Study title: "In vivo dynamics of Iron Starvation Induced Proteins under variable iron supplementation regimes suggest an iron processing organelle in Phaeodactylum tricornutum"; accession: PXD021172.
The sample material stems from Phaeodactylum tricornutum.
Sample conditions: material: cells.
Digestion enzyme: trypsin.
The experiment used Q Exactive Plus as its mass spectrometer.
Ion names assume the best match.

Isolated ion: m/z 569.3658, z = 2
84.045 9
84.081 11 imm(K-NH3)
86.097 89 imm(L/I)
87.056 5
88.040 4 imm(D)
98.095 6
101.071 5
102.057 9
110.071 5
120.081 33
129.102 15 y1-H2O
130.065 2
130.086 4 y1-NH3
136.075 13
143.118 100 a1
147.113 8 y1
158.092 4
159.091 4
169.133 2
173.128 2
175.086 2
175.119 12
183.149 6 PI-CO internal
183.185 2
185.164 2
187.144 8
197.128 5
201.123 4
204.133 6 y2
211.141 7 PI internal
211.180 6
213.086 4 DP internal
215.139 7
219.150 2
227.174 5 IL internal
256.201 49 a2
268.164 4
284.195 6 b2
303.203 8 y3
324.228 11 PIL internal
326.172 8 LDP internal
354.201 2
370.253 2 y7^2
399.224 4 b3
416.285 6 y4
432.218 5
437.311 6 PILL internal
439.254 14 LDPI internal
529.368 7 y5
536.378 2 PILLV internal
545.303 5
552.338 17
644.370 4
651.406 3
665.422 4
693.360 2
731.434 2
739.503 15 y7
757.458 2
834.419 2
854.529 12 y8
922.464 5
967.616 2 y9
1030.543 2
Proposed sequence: (cam)-LLDPILLVGK (85%); or something unlisted (15%)
Mods: carbamidomethylation on the N-terminus
Formula: C54H96N12O14
Calculated monoisotopic mass: 1136.7169 Da
Error: +0.1 ppm
Intensity explained: 66%
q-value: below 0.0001
Precursor neutral mass: 1136.717 Da